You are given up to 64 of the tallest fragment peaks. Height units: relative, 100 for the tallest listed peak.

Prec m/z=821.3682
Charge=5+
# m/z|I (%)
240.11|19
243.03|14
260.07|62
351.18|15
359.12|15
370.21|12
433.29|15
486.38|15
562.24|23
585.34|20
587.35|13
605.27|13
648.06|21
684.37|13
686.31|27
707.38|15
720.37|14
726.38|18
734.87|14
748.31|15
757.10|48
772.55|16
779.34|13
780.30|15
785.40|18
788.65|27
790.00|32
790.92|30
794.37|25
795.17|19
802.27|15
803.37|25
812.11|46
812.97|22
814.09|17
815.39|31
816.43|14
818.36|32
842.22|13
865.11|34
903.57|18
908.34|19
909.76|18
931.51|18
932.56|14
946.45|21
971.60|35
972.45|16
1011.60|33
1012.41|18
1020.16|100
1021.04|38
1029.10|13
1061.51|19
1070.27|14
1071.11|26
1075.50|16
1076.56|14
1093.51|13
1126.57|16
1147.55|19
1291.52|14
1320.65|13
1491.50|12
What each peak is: nothing assigned
Candidates: none found
Measured neutral mass: 4101.805 Da

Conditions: Organism(s): Homo sapiens. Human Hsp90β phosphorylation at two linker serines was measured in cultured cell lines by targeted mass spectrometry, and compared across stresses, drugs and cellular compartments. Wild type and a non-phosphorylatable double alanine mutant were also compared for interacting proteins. What were the spectra measured on? Orbitrap Fusion. Low-resolution MS/MS; allow 0.5 m/z on fragment masses.